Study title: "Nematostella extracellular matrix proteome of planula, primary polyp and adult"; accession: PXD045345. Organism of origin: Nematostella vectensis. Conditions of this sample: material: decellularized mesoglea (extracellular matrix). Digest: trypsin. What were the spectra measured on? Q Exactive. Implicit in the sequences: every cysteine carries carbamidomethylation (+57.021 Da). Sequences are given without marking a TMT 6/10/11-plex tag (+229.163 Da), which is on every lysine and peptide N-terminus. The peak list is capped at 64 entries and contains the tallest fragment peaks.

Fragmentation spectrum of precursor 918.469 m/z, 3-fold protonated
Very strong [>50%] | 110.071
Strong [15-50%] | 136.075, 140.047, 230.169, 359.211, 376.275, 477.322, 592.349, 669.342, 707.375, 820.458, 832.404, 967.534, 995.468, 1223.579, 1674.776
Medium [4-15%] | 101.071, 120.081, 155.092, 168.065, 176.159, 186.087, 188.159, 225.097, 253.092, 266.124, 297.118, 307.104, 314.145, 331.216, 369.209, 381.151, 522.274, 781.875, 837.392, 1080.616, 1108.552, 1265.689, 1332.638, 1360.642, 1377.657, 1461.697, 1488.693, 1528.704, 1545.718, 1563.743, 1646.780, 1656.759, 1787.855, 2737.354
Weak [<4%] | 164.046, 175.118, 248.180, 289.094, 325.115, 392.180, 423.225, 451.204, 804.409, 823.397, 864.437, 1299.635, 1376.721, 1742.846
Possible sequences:
#1 EYFYYIDHQGQLFLDDTK [near certain, 99%]
PTMs: only the fixed ones | Calculated monoisotopic mass: 2752.3790 Da | Cleavages seen: 17 of 17 | Protein: Uncharacterized protein (NEMVEDRAFT_v1g193865, A7SV11) | Protein's organism: Nematostella vectensis | Observed mass: 2752.385 Da | Order not shown by the fragments: none
Annotated peaks: 101.071 is imm. Q | 110.071 is imm. H | 120.081 is imm. F | 136.075 is imm. Y | 186.087 is QG internal | 225.097 is DH-CO internal | 230.169 is cleaved tag | 253.092 is DH internal | 266.124 is HQ internal | 314.145 is QGQ internal | 331.216 is a1 | 359.211 is b1 | 376.275 is y1 | 381.151 is DHQ internal | 392.180 is YID internal | 451.204 is HQGQ internal | 477.322 is y2 | 522.274 is b2 | 592.349 is y3 | 669.342 is b3 | 707.375 is y4 | 804.409 is a4 | 820.458 is y5 | 832.404 is b4 | 837.392 is b11(2+) | 967.534 is y6 | 995.468 is b5 | 1080.616 is y7 | 1108.552 is b6 | 1223.579 is b7 | 1265.689 is y9 | 1332.638 is a8 | 1360.642 is b8 | 1376.721 is y10-NH3 | 1488.693 is b9 | 1545.718 is b10 | 1656.759 is b11-NH3